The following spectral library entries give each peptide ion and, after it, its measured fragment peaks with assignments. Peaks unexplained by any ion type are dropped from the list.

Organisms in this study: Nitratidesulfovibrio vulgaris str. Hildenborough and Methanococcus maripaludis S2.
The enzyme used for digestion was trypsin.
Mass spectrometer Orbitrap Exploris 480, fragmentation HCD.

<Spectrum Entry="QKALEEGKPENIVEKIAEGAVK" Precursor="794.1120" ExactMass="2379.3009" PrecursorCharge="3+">
<mz>101.071 129.103 147.113 239.151 240.134 328.199 374.242 424.260 553.306 574.324 660.850 687.408 748.922 749.425 815.502 867.466 944.549 970.525 1043.615 1062.591</mz>
<intensity>25 100 36 46 43 22 17 17 17 25 23 26 25 42 20 18 34 17 28 37</intensity>
<annotation>"a1" "y1-18" "y1" "b2-18" "b2-17" "b3" "y4" "b4-17" "b5-17" "y6" "b12-17(2+)" "y7" "y14(2+)" "y14(2+) isotope" "y8" "b8-17" "y9" "y18(2+)" "y10" "y20(2+)"</annotation>
</Spectrum>
Est. probability: 0.99

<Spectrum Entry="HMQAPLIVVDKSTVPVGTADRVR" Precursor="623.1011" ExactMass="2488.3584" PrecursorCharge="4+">
<mz>110.072 175.120 215.649 241.113 244.130 269.108 283.133 396.215 430.289 445.750 462.601 468.203 485.777 533.968 566.991 585.835 618.849 629.352 674.731 678.341 693.400 698.415 750.913 791.428 800.449 849.983 890.495 906.525 970.552 1011.593 1047.109</mz>
<intensity>46 11 9 10 10 31 12 12 10 9 18 28 33 17 16 23 11 100 27 57 64 13 91 70 84 56 33 15 10 28 10</intensity>
<annotation>"imm(H)" "y1" "y3(2+)" "a2" "int. DK" "b2" "b5(2+)" "b7(2+)" "y3" "b8(2+)" "y13(3+)" "b4" "y9(2+)" "y15(3+)" "y16(3+)" "y11(2+)" "precursor-17(4+)" "y12(2+)" "y19(3+)" "b6" "y13(2+)" "y20(3+)" "y14(2+)" "b7" "y15(2+)" "y16(2+)" "b8" "y17(2+)" "y9" "y19(2+)" "y20(2+)"</annotation>
</Spectrum>
Est. probability: 0.99

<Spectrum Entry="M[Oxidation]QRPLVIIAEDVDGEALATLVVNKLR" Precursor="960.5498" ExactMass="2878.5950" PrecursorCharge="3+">
<mz>427.752 484.296 507.330 519.813 530.343 563.872 629.413 641.848 692.420 728.484 741.410 777.409 841.571 841.927 854.497 877.447 939.215 942.619 967.581 1013.655 1038.622 1126.741 1167.671 1197.787 1282.686 1383.839 1498.864</mz>
<intensity>23 30 17 23 20 14 35 48 22 43 34 16 32 26 55 29 20 72 45 100 23 49 17 37 28 18 25</intensity>
<annotation>"b7(2+)" "b8(2+)" "y9(2+)" "b9(2+)" "y4" "y10(2+)" "y5" "b11(2+)" "y13(2+)" "y6" "b6" "b14(2+)" "y7" "b15(2+)" "b7" "b16(2+)" "precursor-64(3+)" "y8" "b8" "y9" "b9" "y10" "b10" "y11" "b11" "y13" "y14"</annotation>
</Spectrum>
Est. probability: 0.99